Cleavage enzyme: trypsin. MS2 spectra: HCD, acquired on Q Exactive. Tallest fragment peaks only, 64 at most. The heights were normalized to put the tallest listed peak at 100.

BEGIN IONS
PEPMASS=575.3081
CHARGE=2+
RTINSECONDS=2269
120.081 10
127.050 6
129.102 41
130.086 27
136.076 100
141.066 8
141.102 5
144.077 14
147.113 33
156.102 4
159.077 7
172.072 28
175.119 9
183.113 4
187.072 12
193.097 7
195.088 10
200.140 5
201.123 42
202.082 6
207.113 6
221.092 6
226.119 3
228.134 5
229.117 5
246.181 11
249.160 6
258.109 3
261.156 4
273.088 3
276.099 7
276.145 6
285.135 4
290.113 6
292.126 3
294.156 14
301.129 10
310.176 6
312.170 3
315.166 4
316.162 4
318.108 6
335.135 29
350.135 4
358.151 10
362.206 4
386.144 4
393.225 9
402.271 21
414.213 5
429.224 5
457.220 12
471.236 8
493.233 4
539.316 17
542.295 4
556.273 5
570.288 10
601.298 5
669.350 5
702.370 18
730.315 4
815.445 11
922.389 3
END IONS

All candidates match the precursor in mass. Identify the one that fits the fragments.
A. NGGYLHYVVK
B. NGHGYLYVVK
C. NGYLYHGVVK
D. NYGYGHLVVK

Answer: C
For the b and y ions, the match counts are 3 for A, 3 for B, 5 for C and 3 for D.

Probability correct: 0.98
Labelled peaks: 129.102 [y1-H2O], 130.086 [y1-NH3], 136.076 [immonium Y], 144.077 [a2], 147.113 [y1], 172.072 [b2], 246.181 [y2], 294.156 [int. HGV], 318.108 [b3-NH3], 335.135 [b3], 358.151 [int. YHG], 393.225 [int. HGVV], 402.271 [y4], 414.213 [int. LYH], 457.220 [int. YHGV], 471.236 [int. LYHG]